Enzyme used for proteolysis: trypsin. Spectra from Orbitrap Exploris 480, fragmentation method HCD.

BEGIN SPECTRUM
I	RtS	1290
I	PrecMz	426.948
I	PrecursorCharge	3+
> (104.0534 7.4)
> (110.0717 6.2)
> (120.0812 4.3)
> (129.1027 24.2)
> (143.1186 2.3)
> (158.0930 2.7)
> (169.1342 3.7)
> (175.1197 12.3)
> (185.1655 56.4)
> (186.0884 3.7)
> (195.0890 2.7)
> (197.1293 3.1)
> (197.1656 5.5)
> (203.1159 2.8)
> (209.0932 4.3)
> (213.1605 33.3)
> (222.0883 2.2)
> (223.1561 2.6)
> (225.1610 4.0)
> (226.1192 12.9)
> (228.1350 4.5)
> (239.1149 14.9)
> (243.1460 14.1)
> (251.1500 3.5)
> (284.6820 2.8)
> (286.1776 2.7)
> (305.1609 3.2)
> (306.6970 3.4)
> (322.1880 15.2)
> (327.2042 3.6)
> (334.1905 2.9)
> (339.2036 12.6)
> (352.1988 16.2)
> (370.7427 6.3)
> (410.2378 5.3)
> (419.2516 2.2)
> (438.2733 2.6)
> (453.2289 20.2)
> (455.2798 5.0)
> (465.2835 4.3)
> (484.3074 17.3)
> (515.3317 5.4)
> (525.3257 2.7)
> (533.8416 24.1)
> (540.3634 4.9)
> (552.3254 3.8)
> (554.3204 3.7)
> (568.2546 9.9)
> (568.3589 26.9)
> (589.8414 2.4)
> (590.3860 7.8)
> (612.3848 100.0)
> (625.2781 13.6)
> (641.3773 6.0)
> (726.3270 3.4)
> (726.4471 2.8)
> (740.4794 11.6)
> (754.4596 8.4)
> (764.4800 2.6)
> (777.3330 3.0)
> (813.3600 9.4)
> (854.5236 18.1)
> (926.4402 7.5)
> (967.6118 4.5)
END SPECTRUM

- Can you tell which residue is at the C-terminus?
  That is arginine (R).

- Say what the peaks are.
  [(175.1197, "y1 +R"), (515.3317, "y5"), (612.3848, "y6 +P"), (306.6970, "y6++"), (740.4794, "y7 +K"), (370.7427, "y7++"), (854.5236, "y8 +N"), (967.6118, "y9 +L"), (484.3074, "y9++"), (533.8416, "y10++ +V"), (590.3860, "y11++ +L"), (213.1605, "b2 +VL"), (158.0930, "y1-NH3"), (419.2516, "y8-NH3++"), (525.3257, "y10-NH3++"), (185.1655, "a2"), (228.1350, "int LN"), (243.1460, "int NK"), (327.2042, "int VLN"), (438.2733, "int PGVLA")]

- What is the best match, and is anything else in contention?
  VLVLNKPGVLAR
How sure: firm, 99%
Other contenders: none close

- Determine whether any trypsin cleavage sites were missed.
  The peptide contains none.

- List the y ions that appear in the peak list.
  y1, y5, y6, y7, y8, y9, y10 and y11.